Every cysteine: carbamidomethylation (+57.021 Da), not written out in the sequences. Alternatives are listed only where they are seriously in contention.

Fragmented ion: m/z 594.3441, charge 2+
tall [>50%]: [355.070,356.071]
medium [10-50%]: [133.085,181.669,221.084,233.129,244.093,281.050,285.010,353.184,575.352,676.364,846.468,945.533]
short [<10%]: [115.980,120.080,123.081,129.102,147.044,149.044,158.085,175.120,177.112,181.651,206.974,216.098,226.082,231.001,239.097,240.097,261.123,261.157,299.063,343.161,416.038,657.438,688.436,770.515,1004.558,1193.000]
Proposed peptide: [Gln->pyro-Glu]-QQLFLSSLLR
P(correct): 90%
Also possible: none
Theoretical neutral mass: 1186.6710 Da | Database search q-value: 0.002 | Organism: Mycobacterium tuberculosis | Precursor neutral mass: 1186.674 Da | Order taken from the database: Q1-Q2, S6-L9
Ion assignments: 120.080 = immonium F | 175.120 = y1 | 240.097 = b2 | 353.184 = b3 | 575.352 = y5 | 688.436 = y6

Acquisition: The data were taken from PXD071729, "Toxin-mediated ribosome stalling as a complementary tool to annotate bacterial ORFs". Sample species: Mycobacterium tuberculosis H37Rv. Protease used: trypsin. Note that the instrument was Orbitrap Eclipse.